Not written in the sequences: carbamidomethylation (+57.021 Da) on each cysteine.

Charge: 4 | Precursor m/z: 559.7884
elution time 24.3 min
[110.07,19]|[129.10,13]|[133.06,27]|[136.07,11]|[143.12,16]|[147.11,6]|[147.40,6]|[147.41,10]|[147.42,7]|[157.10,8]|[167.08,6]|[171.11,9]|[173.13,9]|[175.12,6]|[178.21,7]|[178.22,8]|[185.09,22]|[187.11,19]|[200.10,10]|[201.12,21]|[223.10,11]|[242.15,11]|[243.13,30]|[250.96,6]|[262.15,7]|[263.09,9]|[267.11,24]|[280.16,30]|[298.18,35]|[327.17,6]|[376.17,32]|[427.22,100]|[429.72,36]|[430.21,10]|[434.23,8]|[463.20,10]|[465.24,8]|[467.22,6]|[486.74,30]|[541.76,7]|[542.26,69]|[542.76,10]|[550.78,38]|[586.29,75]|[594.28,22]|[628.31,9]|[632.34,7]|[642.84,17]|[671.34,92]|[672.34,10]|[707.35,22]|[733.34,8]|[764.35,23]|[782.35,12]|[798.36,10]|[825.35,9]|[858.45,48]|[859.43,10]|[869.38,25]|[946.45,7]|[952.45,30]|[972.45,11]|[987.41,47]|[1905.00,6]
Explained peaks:
immonium H	110.07
y1-H2O	129.10
LG-CO internal	143.12
y1	147.11
LG internal	171.11
y3-NH3++	187.11
AQ internal	200.10
a2	201.12
GLA internal	242.15
y7++	429.72
EHVT internal	467.22
y8++	486.74
y9-H2O++	541.76
y9-NH3++	542.26
y9-NH3++ isotope	542.76
y9++	550.78
y10++	586.29
b5	594.28
y5	632.34
y11++	642.84
y12++	671.34
b7-H2O	764.35
b7	782.35
y7	858.45
b9	952.45
y8	972.45
Assignment: VEEHVTSLGLAQNPENQSRK 99%
Mods: none
Elemental formula: C93H154N30O34
Precursor error: +0.1 ppm
Matched intensity: 52%
Cleavages seen: 10 of 19
Observed mass: 2235.124 Da
Cleavage: one end was not made by the enzyme
Residues whose order the peaks leave open: V1-V5, T6-S7, P14-E15, N16-R19

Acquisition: Sample conditions: run type: standard; material: synthetic tryptic peptide pool. Peptides were fragmented with HCD and the spectra were recorded on Orbitrap Fusion ETD. These are synthetic peptides, not a digest.